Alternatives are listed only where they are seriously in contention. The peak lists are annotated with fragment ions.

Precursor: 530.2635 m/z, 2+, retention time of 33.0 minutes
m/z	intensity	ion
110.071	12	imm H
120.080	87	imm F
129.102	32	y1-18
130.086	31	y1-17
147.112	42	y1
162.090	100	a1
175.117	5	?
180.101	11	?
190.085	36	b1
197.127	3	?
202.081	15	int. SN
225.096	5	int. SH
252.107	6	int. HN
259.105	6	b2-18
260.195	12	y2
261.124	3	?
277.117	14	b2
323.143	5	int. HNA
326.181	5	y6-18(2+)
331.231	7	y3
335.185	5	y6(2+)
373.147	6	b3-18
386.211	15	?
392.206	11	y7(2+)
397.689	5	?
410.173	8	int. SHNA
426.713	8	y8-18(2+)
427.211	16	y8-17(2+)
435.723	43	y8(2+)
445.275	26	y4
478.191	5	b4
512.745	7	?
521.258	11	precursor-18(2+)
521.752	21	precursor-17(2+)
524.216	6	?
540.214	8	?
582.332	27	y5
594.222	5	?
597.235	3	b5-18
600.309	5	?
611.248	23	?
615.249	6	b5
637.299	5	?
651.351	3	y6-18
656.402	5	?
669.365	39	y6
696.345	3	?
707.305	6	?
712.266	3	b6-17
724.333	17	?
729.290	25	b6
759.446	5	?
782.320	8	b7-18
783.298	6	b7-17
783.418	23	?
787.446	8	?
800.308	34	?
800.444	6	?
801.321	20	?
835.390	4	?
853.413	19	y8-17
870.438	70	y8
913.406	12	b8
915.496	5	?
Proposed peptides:
1. (ac)-FSNSHNALK 99%
Modified residues: acetylation on the N-terminus; Elemental formula: C46H70N14O15; Precursor mass error: -1.9 ppm; Intensity explained: 77%; Protein: Creatine kinase B-type (CKB, P12277); Neutral mass: 1058.512 Da

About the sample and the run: Species sampled: Homo sapiens. Fragmented using HCD.